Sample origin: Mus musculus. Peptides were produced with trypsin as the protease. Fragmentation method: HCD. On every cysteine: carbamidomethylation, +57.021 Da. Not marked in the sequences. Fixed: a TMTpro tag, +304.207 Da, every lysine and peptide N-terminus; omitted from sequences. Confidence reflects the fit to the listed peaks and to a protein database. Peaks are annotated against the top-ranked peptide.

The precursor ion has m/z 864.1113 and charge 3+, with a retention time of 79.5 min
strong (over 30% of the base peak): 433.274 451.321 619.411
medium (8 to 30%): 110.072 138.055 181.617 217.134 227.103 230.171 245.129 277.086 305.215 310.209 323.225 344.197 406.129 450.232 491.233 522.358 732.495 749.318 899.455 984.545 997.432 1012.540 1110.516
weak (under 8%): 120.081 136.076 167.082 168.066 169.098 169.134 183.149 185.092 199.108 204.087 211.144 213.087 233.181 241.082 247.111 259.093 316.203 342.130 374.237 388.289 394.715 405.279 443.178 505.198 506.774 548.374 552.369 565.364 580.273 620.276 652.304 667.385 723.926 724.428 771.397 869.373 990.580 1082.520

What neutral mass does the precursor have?
Multiplying (m/z − 1.00728) by 3 gives a neutral mass of 2589.312 Da.

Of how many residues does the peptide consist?
Residue count: 17.

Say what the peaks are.
451.321	y(1)
522.358	y(2)
619.411	y(3)
310.209	y(3)²⁺
732.495	y(4)
990.580	y(6)
433.274	b(1)
869.373	b(5)
997.432	b(6)
1110.516	b(7)
771.397	b(5)-H3PO4
899.455	b(6)-H3PO4
1012.540	b(7)-H3PO4
405.279	a(1)
1082.520	a(7)
169.098	internal PA
183.149	internal LP-CO
211.144	internal LP
217.134	internal PF-CO
241.082	internal EE-H2O
245.129	internal PF
247.111	internal VM[+15.9949]
259.093	internal EE
277.086	internal M[+15.9949]E
344.197	internal PFV
406.129	internal M[+15.9949]EE
491.233	internal PFVM[+15.9949]
505.198	internal VM[+15.9949]EE
620.276	internal PFVM[+15.9949]E
749.318	internal PFVM[+15.9949]EE
120.081	immonium F
305.215	intact tag

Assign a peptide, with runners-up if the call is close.
QPS[+79.9663]GDQLPFVM[+15.9949]EELPAK (high, 99%)

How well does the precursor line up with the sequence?
The calculated m/z comes out at 864.1088, for an error of +2.8 ppm.

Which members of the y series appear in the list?
y1, y2, y3, y4 and y6.